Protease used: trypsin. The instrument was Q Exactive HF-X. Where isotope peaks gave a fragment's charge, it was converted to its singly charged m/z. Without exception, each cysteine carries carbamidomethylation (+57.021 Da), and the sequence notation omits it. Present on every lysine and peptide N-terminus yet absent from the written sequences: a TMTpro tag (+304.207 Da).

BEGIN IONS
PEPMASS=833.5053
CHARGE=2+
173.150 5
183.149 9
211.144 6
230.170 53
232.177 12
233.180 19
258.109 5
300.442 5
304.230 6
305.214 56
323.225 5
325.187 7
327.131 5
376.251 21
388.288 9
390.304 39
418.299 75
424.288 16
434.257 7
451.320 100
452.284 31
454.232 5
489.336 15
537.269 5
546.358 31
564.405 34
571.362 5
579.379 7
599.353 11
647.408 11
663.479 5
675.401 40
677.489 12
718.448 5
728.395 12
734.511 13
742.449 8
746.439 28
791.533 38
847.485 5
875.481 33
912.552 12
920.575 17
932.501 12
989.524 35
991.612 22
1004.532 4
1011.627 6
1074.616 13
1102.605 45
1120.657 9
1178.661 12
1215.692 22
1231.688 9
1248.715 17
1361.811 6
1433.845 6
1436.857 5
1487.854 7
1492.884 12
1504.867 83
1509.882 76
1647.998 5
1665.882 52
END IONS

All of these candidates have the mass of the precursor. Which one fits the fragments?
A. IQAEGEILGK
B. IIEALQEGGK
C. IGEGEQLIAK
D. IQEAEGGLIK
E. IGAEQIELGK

Option D. How many b and y ions does each candidate match? 10 for A, 4 for B, 4 for C, 18 for D and 8 for E.

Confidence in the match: 0.99
Fragment assignments: 258.109 internal-QE; 305.214 cleaved tag; 390.304 a1; 418.299 b1; 451.320 y1; 546.358 b2; 564.405 y2; 647.408 a3; 675.401 b3; 677.489 y3; 718.448 a4; 734.511 y4; 746.439 b4; 791.533 y5; 847.485 a5; 875.481 b5; 920.575 y6; 932.501 b6; 989.524 b7; 991.612 y7; 1074.616 a8; 1102.605 b8; 1120.657 y8; 1215.692 b9; 1231.688 y9-NH3; 1248.715 y9